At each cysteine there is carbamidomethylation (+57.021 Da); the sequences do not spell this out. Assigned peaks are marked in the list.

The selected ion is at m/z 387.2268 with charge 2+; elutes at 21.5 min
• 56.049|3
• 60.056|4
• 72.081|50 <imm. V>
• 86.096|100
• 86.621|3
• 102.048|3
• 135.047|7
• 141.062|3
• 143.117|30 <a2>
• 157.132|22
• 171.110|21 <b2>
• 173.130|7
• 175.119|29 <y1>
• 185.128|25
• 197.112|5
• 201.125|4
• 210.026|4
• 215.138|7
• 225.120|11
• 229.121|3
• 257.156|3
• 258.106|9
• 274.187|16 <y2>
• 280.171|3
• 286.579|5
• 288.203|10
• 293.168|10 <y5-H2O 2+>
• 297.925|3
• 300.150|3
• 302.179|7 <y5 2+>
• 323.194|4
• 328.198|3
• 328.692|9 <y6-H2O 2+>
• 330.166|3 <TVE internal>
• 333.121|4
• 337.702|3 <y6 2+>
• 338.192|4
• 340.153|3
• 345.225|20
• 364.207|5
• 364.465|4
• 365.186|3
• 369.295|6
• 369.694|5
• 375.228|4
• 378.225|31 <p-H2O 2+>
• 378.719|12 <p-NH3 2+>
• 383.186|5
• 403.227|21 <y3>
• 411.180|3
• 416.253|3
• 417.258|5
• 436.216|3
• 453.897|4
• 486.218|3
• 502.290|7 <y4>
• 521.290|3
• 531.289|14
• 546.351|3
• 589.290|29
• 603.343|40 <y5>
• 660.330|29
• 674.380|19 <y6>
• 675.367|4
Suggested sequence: VATVEVR (prob. 0.90)
Precursor error: -6.8 ppm
Matched intensity: 42%
Backbone bonds with an ion: 6 of 6
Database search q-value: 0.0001
From protein: Transcriptional initiation protein Tat (HFX_1656, I3R552)
Residues: 78-84
Taxon: Haloferax mediterranei
Precursor neutral mass: 772.439 Da

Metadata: The analysed material came from Haloferax mediterranei ATCC 33500. Recorded for this sample: strain: R-4 (ATCC 33500); material: membrane fraction (detergent micelles); genotype: wild type; treatment: anaerobic with 50 mM nitrate (denitrifying); time: 6 days anaerobic incubation; medium: 20% salt water with 0.5% yeast extract; extract: Triton X-100 solubilised membrane proteins; method: reversed-phase peptide LC, positive ESI QTOF, Auto MS/MS. Digestion: trypsin. Spectra were acquired by CID fragmentation.